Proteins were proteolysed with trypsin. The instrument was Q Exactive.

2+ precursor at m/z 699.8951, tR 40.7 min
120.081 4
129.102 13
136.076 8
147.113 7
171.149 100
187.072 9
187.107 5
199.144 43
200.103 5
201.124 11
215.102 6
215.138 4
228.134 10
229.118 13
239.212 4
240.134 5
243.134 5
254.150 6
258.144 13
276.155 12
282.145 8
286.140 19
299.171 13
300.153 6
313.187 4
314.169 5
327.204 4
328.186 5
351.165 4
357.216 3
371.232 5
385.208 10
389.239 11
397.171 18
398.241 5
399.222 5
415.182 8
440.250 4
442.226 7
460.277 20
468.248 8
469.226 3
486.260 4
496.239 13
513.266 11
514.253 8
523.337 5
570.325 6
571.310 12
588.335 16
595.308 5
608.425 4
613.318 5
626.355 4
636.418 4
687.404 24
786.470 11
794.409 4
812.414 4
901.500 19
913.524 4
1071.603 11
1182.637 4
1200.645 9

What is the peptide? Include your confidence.
VVEGLDVVQAIEK (prob. 99%)

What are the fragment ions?
129.102,y1-H2O
147.113,y1
171.149,a2
187.072,internal-EG
187.107,internal-DV-CO
199.144,b2
200.103,internal-QA
201.124,internal-VE-CO
215.102,internal-DV
215.138,internal-IE-CO
228.134,internal-VQ
229.118,internal-VE
243.134,internal-IE
258.144,y2-H2O
276.155,y2
282.145,internal-EGL-H2O
286.140,internal-VEG
299.171,internal-VQA
300.153,internal-EGL
313.187,internal-QAI
314.169,internal-DVV
327.204,internal-VVQ
328.186,b3
371.232,y3-H2O
385.208,b4
389.239,y3
398.241,internal-VVQA
399.222,internal-VEGL
415.182,internal-EGLD
442.226,internal-DVVQ
460.277,y4
570.325,y5-H2O
571.310,y5-NH3
588.335,y5
595.308,b6-H2O
613.318,b6
687.404,y6
786.470,y7
901.500,y8
1071.603,y10
1182.637,y11-H2O
1200.645,y11

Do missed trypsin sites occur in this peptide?
The peptide contains none.

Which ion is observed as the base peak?
Ion: a2. m/z: 171.149. Corresponds to the first 2 residues (VV), charge 1+, minus CO.

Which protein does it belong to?
Peptidyl-prolyl cis-trans isomerase (AA0117_g1299, A0A177DYN7, Alternaria alternata), residues 139 to 151.